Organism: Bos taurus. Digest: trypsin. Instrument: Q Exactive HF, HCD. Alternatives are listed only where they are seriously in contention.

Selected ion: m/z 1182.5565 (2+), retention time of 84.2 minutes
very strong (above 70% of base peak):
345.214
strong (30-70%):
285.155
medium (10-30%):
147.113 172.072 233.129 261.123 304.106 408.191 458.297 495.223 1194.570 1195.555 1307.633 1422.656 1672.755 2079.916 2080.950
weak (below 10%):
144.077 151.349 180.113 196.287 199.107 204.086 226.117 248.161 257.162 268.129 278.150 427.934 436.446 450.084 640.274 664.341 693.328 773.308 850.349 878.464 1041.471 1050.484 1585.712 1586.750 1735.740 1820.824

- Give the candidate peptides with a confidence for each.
  NGLPYFSYDLGSGDTSTMIPTK
Reliability: 0.99

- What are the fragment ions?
  144.077 (a2+); 147.113 (y1+); 172.072 (b2+); 199.107 (int. PT); 233.129 (int. PY-CO); 248.161 (y2+); 257.162 (a3+); 261.123 (int. PY); 268.129 (b3-NH3+); 285.155 (b3+); 345.214 (y3+); 408.191 (int. PYF); 458.297 (y4+); 495.223 (int. PYFS); 773.308 (int. PYFSYD); 878.464 (y8+); 1194.570 (y12+); 1307.633 (y13+); 1422.656 (y14+); 1672.755 (y16+)

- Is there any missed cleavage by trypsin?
  Missed sites: 0.

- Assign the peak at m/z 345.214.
  You are looking at y3+ at m/z 345.214, which corresponds to the last 3 residues (PTK), charge 1+.

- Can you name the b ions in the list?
  b2 and b3.

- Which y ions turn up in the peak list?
  y1, y2, y3, y4, y8, y12, y13, y14 and y16.